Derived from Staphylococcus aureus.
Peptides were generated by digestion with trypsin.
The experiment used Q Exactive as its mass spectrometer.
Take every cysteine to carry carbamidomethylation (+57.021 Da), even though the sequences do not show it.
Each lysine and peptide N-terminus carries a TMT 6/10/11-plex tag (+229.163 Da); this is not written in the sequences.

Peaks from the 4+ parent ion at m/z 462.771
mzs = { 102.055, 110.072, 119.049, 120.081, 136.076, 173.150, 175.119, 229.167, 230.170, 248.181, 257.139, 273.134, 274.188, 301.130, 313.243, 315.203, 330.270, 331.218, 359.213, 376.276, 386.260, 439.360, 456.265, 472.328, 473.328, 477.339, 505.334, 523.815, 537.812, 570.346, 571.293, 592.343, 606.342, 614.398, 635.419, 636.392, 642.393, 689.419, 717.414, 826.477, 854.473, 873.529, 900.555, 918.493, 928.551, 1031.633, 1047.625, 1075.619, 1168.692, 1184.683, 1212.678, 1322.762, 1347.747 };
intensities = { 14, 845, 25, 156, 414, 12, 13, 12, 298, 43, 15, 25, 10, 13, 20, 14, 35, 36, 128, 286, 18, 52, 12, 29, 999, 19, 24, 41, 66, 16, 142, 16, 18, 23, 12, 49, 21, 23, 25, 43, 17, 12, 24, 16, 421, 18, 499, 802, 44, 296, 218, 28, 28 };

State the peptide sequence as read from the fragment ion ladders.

The precursor appears at m/z 462.771 with charge 4+; its neutral mass is 1847.055 Da.

y ladder (C-terminus first), start = water + proton (19.018):
y1 376.276: +357.258 = K(+229.16)
y2 473.328: +97.052 = P
y3 636.392: +163.064 = Y
Subtracting the last y ion from MH+: 1211.67 = residues not identified by this step

b ions in order from the N-terminus, measured from a proton (1.007):
b1 359.213: +358.206 = E with the terminal +229.16
b2 456.265: +97.052 = P
b3 571.293: +115.028 = D
b4 928.551: +357.258 = K(+229.16)
b5 1075.619: +147.068 = F
b6 1212.678: +137.059 = H
Remaining mass between the last b ion and MH+ - H2O: 617.37 = residues not identified by this step

EPDKFHYPK matches; calculated mass 1847.055 Da.

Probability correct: 99%
Assignments: 102.06 = immonium E, 110.07 = immonium H, 120.08 = immonium F, 136.08 = immonium Y, 230.17 = tag ion, 273.13 = int. HY-CO, 301.13 = int. HY, 331.22 = a1, 359.21 = b1, 376.28 = y1, 456.27 = b2, 473.33 = y2, 477.34 = int. KF-CO, 505.33 = int. KF, 570.35 = int. PDK, 571.29 = b3, 636.39 = y3, 642.39 = int. KFH, 717.41 = int. PDKF, 854.47 = int. PDKFH, 900.56 = a4, 928.55 = b4, 1047.63 = a5, 1075.62 = b5, 1184.68 = a6, 1212.68 = b6